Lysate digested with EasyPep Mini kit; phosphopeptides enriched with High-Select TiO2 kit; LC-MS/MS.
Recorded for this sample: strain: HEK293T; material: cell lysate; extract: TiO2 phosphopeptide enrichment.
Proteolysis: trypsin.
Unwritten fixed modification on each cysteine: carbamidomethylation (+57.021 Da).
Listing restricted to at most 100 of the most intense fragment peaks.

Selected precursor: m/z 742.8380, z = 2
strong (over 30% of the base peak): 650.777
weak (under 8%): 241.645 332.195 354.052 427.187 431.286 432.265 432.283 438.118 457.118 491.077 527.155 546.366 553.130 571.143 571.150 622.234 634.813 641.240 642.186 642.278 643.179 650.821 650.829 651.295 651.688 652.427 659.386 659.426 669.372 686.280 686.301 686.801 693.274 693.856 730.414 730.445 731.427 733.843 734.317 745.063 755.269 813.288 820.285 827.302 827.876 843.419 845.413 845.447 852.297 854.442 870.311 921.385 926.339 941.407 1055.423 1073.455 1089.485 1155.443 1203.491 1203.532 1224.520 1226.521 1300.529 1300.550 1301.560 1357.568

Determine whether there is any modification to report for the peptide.
Modified: yes (phosphorylation on Y5).

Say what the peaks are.
332.195 -> y3; 659.386 -> y6; 730.414 -> y7; 845.447 -> y8; 1203.491 -> y10; 1300.550 -> y11; 650.777 -> y11^2; 686.301 -> y12^2; 755.269 -> b6; 1224.520 -> b11; 642.278 -> y11-17^2; 622.234 -> b5-18; 921.385 -> b8-18; 693.856 -> parent-98^2; 733.843 -> parent-18^2; 734.317 -> parent-17^2; 527.155 -> int. APDY(+79.97); 571.143 -> int. PDY(+79.97)D; 642.186 -> int. PDY(+79.97)DA

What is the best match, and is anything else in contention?
LAPDY(+79.97)DALDVANK
Conf.: 99%

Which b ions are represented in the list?
b6 and b11.